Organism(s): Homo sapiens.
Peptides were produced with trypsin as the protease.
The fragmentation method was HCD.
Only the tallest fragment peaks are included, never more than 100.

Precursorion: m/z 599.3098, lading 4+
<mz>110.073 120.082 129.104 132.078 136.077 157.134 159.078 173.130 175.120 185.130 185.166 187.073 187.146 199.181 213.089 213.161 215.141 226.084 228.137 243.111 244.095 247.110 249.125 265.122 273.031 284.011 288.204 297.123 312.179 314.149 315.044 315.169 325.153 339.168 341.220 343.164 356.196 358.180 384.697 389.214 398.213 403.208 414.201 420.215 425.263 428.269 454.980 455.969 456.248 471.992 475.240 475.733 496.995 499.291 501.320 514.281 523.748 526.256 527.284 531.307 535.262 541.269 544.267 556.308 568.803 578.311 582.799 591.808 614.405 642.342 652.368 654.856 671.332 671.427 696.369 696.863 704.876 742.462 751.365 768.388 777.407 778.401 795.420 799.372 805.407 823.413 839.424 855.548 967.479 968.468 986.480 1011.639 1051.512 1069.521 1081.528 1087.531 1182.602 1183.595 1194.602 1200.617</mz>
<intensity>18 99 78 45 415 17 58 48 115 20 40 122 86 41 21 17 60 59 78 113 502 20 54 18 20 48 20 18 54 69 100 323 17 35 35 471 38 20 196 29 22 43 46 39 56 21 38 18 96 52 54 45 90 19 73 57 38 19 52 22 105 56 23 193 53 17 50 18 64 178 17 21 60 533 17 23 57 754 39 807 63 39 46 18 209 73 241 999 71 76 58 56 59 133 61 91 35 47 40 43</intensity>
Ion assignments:
175.120,y(1)
312.179,y(2)
425.263,y(3)
556.308,y(4)
671.332,y(5)
768.388,y(6)
384.697,y(6)^2+
839.424,y(7)
420.215,y(7)^2+
967.479,y(8)
1081.528,y(9)
541.269,y(9)^2+
1194.602,y(10)
704.876,y(12)^2+
823.413,b(6)
986.480,b(7)
1087.531,b(8)
544.267,b(8)^2+
1200.617,b(9)
778.401,b(12)^2+
751.365,y(6)-NH3
475.240,y(8)-H2O^2+
475.733,y(8)-NH3^2+
696.369,y(12)-NH3^2+
777.407,y(13)-H2O^2+
358.180,b(3)-H2O
514.281,b(4)-H2O
642.342,b(5)-H2O
805.407,b(6)-H2O
403.208,b(6)-H2O^2+
968.468,b(7)-H2O
1069.521,b(8)-H2O
535.262,b(8)-H2O^2+
1182.602,b(9)-H2O
1183.595,b(9)-NH3
591.808,b(9)-H2O^2+
249.125,a(2)
795.420,a(6)
187.146,internal-TL-CO
213.089,internal-PD
215.141,internal-TL
228.137,internal-LN
243.111,internal-NQ
247.110,internal-YT-H2O
265.122,internal-YT
314.149,internal-NQA
341.220,internal-LLN
356.196,internal-LNQ
531.307,internal-FVRQ
110.073,imm(H)
120.082,imm(F)
136.077,imm(Y)
Best candidate: EFVRQYYTLLNQAPDMLHR, 99%
Modifications: none; Molecular formula: C108H164N30O30S; Intensity explained: 47%; Bond coverage: 13 of 18; From protein: Ras GTPase-activating protein-binding protein 1 (G3BP1, Q13283); Location: 14-32; Taxon: Homo sapiens; Precursor neutral mass: 2393.210 Da; Residues whose order the peaks leave open: E1-Y6